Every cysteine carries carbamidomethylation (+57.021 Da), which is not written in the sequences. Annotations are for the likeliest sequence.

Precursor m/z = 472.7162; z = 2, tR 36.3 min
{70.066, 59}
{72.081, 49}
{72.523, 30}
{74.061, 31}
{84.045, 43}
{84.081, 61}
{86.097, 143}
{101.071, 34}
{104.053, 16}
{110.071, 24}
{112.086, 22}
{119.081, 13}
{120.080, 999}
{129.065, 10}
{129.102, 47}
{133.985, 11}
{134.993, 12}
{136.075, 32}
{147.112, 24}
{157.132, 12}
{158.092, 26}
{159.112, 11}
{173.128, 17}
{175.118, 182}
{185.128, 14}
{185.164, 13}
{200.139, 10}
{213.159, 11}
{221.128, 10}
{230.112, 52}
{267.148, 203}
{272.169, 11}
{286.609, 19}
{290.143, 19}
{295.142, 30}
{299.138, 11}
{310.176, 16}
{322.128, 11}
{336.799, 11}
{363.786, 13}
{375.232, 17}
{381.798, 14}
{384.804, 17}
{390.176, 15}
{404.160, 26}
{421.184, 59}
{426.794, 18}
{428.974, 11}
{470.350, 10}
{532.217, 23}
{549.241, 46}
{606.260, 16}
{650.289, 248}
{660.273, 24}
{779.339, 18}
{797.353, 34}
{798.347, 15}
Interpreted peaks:
y(1) +R	175.118
y(2) +D	290.143
y(3) +M	421.184
y(4) +Q	549.241
y(5) +T	650.289
y(6) +F	797.353
b(2) +FF	295.142
y(1)-NH3	158.092
y(3)-NH3	404.160
y(4)-NH3	532.217
y(6)-H2O	779.339
y(6)-H2O^2	390.176
a(2)	267.148
int TQ	230.112
immonium T	74.061
immonium Q-NH3	84.045
immonium Q	101.071
immonium M	104.053
immonium R-NH3	112.086
immonium F	120.080
First choice: FFTQMDR (99%)
Mods: none | Calculated monoisotopic mass: 943.4222 Da | Error: -4.6 ppm | Share of listed intensity explained: 71% | Cleavages seen: 6 of 6 | Source protein: Putative octaheme cytochrome c (NITMOv2_1281, A0A0K2GA08) | Protein's organism: Nitrospira moscoviensis | Measured neutral mass: 943.418 Da | Residues the ladder does not order: none

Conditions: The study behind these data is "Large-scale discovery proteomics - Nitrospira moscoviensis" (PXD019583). Derived from Nitrospira moscoviensis. Recorded for this sample: run type: fraction series; strain: M-1; genome: NZ_CP011801.1; material: cells; medium: NOB mineral salts medium with nitrite; setting: membrane bioreactor, steady state; extract: soluble protein fraction, high pH reversed-phase fractionated; fraction: high pH fraction 6. The protein sample was treated with trypsin for digestion. Spectra from Q Exactive.